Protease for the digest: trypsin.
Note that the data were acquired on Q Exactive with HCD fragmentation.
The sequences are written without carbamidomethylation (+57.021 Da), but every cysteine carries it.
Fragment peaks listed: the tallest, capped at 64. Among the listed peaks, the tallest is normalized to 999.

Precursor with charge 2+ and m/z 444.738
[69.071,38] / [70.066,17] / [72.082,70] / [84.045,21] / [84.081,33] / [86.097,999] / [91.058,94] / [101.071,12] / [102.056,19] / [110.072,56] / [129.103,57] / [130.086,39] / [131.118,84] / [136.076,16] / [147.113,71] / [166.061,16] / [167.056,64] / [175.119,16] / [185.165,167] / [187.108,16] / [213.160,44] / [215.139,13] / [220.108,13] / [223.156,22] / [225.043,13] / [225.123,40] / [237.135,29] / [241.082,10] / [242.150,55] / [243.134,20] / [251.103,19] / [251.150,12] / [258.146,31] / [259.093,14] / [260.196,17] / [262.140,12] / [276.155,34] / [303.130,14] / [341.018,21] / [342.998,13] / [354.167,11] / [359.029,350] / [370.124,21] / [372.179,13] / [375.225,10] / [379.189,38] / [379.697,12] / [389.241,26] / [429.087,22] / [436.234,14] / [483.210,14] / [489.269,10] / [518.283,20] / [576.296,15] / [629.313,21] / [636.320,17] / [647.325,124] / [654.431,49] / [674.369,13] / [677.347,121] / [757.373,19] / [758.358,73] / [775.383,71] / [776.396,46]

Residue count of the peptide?
It contains 7 residues.

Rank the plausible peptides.
IQEELEK (confidence 85%); or LQEELEK (confidence 15%)
I/L variants: identical fragment masses.

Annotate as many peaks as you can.
| m/z | ion |
|---|---|
| 84.045 | E-H2O immonium |
| 84.081 | K-NH3 immonium |
| 86.097 | L/I immonium |
| 101.071 | Q immonium |
| 102.056 | E immonium |
| 129.103 | y1-H2O |
| 130.086 | y1-NH3 |
| 147.113 | y1 |
| 215.139 | int. EL-CO |
| 225.123 | b2-NH3 |
| 241.082 | int. EE-H2O |
| 242.150 | b2 |
| 243.134 | int. EL |
| 258.146 | y2-H2O |
| 259.093 | int. EE |
| 276.155 | y2 |
| 354.167 | b3-NH3 |
| 372.179 | int. EEL |
| 379.189 | y6-H2O²⁺ |
| 389.241 | y3 |
| 483.210 | b4-NH3 |
| 518.283 | y4 |
| 629.313 | y5-H2O |
| 647.325 | y5 |
| 757.373 | y6-H2O |
| 758.358 | y6-NH3 |
| 775.383 | y6 |

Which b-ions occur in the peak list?
b2.